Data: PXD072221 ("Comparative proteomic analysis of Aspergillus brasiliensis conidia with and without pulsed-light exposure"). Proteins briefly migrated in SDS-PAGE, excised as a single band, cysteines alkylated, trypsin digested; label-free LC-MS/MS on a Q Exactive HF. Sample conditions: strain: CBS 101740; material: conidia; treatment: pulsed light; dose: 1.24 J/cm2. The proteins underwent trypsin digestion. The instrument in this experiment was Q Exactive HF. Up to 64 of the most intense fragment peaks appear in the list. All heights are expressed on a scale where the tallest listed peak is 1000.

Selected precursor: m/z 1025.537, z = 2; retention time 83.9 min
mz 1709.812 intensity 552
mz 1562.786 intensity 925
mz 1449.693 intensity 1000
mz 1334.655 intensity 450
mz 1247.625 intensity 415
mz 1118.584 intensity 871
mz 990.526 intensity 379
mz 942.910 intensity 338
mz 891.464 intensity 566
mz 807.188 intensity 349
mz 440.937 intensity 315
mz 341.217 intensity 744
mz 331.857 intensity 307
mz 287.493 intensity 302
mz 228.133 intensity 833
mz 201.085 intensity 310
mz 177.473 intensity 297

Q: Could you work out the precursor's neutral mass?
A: 2049.059 Da, calculated as (m/z − 1.00728) × 2.

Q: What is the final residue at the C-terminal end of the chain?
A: Arginine, R.

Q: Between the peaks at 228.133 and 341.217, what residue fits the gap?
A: They sit 113.084 apart, and that matches leucine or isoleucine (L/I) (residue mass 113.084).

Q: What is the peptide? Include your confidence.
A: NLLFLDSEGAVIEFAQQR [0.99]

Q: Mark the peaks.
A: 228.133 = b2; 341.217 = b3; 891.464 = y7; 990.526 = y8; 1118.584 = y10; 1247.625 = y11; 1334.655 = y12; 1449.693 = y13; 1562.786 = y14

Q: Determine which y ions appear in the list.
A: y7, y8, y10, y11, y12, y13 and y14.